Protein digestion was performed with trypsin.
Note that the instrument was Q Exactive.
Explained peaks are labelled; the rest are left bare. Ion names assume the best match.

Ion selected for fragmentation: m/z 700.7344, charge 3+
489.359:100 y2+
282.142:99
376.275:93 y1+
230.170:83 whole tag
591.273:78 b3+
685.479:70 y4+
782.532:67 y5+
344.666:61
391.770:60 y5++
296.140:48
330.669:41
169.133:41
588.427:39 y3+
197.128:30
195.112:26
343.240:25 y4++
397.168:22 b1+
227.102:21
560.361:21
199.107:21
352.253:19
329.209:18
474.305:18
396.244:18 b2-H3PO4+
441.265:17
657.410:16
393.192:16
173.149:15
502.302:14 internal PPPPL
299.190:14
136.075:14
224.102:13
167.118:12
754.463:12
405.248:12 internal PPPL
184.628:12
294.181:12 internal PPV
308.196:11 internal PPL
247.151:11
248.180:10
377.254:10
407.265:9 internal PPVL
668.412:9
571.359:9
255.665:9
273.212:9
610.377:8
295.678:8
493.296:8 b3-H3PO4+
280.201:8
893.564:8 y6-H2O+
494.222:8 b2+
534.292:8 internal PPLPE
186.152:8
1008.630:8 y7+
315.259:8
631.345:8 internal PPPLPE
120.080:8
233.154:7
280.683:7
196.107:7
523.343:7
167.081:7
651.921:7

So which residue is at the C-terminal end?
Lysine, symbol K.

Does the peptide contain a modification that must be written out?
Yes. Reportable: a TMT 6/10/11-plex tag on the N-terminus, phosphorylation on S1 and a TMT 6/10/11-plex tag on K15.

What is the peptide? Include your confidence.
(+229.16)-S(+79.97)PPPPPPLPEPPVLK(+229.16)
Reliability: very strong

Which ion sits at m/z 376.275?
Ion: y1+. m/z: 376.275. Corresponds to the last residue (K), charge 1+.

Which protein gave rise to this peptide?
Death-inducer obliterator 1 (DIDO1, Q9BTC0), residues 1260 to 1274.

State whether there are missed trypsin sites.
Zero missed sites.

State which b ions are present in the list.
b1, b2 and b3.